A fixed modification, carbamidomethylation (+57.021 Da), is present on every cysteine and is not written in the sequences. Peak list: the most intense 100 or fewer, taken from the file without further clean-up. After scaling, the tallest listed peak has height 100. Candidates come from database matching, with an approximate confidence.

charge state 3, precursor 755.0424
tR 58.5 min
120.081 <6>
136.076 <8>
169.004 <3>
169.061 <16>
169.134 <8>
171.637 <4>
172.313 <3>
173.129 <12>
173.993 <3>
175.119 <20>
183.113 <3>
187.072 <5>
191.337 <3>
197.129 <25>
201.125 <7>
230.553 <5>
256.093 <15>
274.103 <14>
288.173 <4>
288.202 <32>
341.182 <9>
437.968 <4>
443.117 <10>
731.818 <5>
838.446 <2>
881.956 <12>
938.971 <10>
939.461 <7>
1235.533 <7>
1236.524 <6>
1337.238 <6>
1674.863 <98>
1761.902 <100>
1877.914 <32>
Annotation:
175.119	y(1)
288.202	y(2)
1674.863	y(13)
1761.902	y(14)
938.971	y(15)++
187.072	b(2)
274.103	b(3)
1235.533	y(9)-NH3
169.061	b(2)-H2O
256.093	b(3)-H2O
169.134	PV-CO internal
173.129	SL-CO internal
183.113	SL-H2O internal
197.129	PV internal
201.125	SL internal
120.081	F immonium
Peptide: EGSLDSPVIINCFEREEIR (confidence 90%)
Mods: only the fixed ones; Formula: C96H155N27O34S; Calculated mass: 2262.0950 Da; Precursor mass error: +4.6 ppm; Explained intensity: 75%; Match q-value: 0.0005; Protein: DNA-directed RNA polymerase subunit beta (rpoB, A0AA87NM94); Precursor neutral mass: 2262.105 Da; Order not fixed by the main ion series: E1-G2, P7-E17

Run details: Recorded for this sample: material: cell pellet. Digestion enzyme: trypsin. MS/MS acquired on Q Exactive.